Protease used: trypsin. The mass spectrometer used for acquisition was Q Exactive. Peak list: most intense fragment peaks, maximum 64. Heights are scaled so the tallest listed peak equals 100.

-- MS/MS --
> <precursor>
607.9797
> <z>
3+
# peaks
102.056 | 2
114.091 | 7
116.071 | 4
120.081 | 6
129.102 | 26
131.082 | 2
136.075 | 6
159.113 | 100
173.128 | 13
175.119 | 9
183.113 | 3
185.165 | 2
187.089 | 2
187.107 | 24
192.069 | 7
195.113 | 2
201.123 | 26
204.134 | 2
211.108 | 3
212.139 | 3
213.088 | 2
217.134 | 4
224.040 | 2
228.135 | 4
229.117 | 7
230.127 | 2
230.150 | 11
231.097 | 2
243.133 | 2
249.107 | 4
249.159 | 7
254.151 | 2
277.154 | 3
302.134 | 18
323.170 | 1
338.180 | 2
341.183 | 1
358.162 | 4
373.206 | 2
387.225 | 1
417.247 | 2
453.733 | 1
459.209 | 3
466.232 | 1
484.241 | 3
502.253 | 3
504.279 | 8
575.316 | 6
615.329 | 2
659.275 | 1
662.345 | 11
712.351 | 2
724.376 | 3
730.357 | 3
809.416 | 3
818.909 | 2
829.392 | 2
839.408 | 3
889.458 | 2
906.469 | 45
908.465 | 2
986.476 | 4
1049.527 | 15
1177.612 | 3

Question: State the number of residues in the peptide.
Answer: Residues: 16.

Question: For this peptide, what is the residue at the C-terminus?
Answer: The residue is arginine (R).

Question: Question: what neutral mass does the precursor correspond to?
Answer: 1820.917 Da, i.e. (m/z − 1.00728) × 3.

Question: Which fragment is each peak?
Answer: y1 +R at 175.119; y3 +IE at 417.247; y4 +S at 504.279; y5 +A at 575.316; y6 +S at 662.345; y7 +F at 809.416; y8 +P at 906.469; y8^2 at 453.733; y9 +E[Methyl] at 1049.527; y10 +K at 1177.612; b2 +SV at 187.107; b3 +D at 302.134; a2 at 159.113; internal-SI-CO at 173.128; internal-SI-H2O at 183.113; internal-SI at 201.123; internal-TK-H2O at 212.139; internal-ET-H2O at 213.088; internal-DI at 229.117; internal-TK at 230.150; internal-ET at 231.097; internal-IE at 243.133; internal-DIE at 358.162; internal-TKE[Methyl] at 373.206; internal-DIET at 459.209; internal-ETKE[Methyl] at 502.253; Imm-E at 102.056; Imm-F at 120.081

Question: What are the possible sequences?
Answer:
  SVDIETKE[Methyl]PFSASIER [0.90]

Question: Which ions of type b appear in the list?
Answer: b2 and b3.